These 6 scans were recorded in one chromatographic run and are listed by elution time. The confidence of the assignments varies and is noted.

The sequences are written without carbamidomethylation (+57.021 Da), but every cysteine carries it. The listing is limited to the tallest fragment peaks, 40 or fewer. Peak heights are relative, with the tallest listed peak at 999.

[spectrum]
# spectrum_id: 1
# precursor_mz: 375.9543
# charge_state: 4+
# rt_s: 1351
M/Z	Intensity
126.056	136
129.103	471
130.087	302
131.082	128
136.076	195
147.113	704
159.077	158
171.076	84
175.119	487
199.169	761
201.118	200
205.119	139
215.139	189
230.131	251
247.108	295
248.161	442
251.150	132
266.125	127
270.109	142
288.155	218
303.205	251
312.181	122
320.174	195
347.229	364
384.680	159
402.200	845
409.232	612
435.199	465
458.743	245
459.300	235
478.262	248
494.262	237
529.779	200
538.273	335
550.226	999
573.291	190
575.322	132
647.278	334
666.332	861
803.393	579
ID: LIESAAIHQEPHR
Certainty: high, 99%
Mass error: +2.4 ppm
Protein: Arginine--tRNA ligase (argS, Q57DN0)
Species: Brucella abortus
Order not shown by the fragments: L1-E3
Ion assignments:
175.12: y(1)
205.12: y(3)++
312.18: y(2)
402.20: y(6)++
409.23: y(3)
458.74: y(7)++
494.26: y(8)++
529.78: y(9)++
538.27: y(4)
573.29: y(10)++
666.33: y(5)
803.39: y(6)

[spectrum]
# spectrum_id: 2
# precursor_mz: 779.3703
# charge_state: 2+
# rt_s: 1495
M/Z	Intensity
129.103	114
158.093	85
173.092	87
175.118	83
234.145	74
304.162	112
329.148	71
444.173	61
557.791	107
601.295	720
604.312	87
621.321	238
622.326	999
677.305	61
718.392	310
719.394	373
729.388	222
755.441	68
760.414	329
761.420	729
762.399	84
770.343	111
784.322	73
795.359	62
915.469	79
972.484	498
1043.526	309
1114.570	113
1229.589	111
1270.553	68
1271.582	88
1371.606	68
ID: AEQDAAGWKPAEER
Certainty: high, 99%
Mass error: +2.6 ppm
Protein: Dihydroxy-acid dehydratase (ilvD, Q57FS2)
Species: Brucella abortus
Order not shown by the fragments: A1-Q3, P10-E12
Ion assignments:
158.09: y(1)-NH3
173.09: a(2)
175.12: y(1)
304.16: y(2)
329.15: b(3)
444.17: b(4)
557.79: y(10)++
601.30: y(5)
729.39: y(6)
915.47: y(7)
972.48: y(8)
1043.53: y(9)
1114.57: y(10)
1229.59: y(11)

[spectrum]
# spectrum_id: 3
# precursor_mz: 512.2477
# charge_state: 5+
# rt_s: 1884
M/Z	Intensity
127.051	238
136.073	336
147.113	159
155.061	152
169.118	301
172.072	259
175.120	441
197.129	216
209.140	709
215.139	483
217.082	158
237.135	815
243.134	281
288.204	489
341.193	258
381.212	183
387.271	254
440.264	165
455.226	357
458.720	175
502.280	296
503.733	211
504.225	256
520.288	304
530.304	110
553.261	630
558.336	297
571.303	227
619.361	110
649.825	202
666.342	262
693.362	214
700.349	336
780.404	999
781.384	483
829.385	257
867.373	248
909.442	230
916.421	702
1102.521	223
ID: GNDTDPATLDHHHTSTVAEGNVLR
Certainty: low, 60%
Ion assignments:
172.07: b(2)
175.12: y(1)
288.20: y(2)
387.27: y(3)
558.34: y(5)
Likely also present: HVPVSVSEEMVGHK, charge 3, m/z 512.26; its peaks: y(1) 147.11, b(2) 237.14, y(3) 341.19, y(4) 440.26, b(5) 520.29, y(5) 571.30, b(6) 619.36, y(6) 700.35, y(7) 829.39, y(8) 916.42, y(10) 1102.52

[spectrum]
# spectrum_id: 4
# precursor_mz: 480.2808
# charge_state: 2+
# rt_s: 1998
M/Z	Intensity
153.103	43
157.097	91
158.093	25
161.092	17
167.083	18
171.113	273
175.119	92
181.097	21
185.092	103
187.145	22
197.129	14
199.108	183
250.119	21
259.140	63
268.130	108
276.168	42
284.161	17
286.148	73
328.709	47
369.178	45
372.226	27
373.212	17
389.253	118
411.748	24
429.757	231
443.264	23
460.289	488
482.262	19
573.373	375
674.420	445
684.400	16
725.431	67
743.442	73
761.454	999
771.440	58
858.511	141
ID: TPSTLALTR
Certainty: high, 99%
Mass error: +2.4 ppm
Protein: Transketolase (tkt, Q57BF3)
Species: Brucella abortus
Order not shown by the fragments: none
Ion assignments:
157.10: int(PS-CO)
158.09: y(1)-NH3
167.08: int(PS-H2O)
171.11: a(2)
175.12: y(1)
181.10: b(2)-H2O
185.09: int(PS)
199.11: b(2)
259.14: y(2)-NH3
268.13: b(3)-H2O
276.17: y(2)
328.71: y(6)-H2O++
369.18: b(4)-H2O
372.23: y(3)-NH3
373.21: int(STLA)
389.25: y(3)
429.76: y(8)++
443.26: y(4)-NH3
460.29: y(4)
482.26: b(5)-H2O
573.37: y(5)
674.42: y(6)
684.40: b(7)
743.44: y(7)-H2O
761.45: y(7)
858.51: y(8)

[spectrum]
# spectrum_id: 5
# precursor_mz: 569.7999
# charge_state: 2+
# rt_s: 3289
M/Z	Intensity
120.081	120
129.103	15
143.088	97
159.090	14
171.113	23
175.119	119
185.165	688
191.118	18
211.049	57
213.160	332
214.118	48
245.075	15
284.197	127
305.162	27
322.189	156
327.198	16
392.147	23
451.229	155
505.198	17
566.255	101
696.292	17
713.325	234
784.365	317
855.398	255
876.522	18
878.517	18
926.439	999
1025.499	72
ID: LVAAAFDEFR
Certainty: high, 99%
Mass error: +3.0 ppm
Protein: Coproporphyrinogen-III oxidase (hemN-1, Q57E87)
Species: Brucella abortus
Order not shown by the fragments: none
Ion assignments:
120.08: immonium F
171.11: int(VA)
175.12: y(1)
185.17: a(2)
213.16: b(2)
214.12: int(AAA)
245.08: int(DE)
284.20: b(3)
305.16: y(2)-NH3
322.19: y(2)
392.15: int(FDE)
451.23: y(3)
566.26: y(4)
696.29: y(5)-NH3
713.33: y(5)
784.37: y(6)
855.40: y(7)
926.44: y(8)
1025.50: y(9)

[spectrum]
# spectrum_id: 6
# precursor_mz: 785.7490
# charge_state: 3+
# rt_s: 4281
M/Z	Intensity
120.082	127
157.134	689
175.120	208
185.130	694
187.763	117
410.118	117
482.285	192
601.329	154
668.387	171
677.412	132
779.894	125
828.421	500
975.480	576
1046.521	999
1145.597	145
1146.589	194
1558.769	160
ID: AILNGNTLGQDLVAFCSVGLHR
Certainty: fairly high, 90%
Mass error: +3.7 ppm
Protein: Lrp-1, leucine-responsive regulatory protein (lrp-1, Q57C11)
Species: Brucella abortus
Order not shown by the fragments: A1-I2, L3-L8, G9-L12, S17-V18, G19-H21
Ion assignments:
120.08: immonium F
157.13: a(2)
175.12: y(1)
185.13: b(2)
482.29: y(4)
668.39: y(6)
779.89: y(14)++
828.42: y(7)
975.48: y(8)
1046.52: y(9)
1145.60: y(10)
1558.77: y(14)

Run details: The sample was sourced from Brucella abortus. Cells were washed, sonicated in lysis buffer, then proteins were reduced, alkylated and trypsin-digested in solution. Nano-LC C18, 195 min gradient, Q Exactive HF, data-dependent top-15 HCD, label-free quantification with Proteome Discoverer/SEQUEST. The sample: strain: 104-M; material: cells. Digestion protease: trypsin.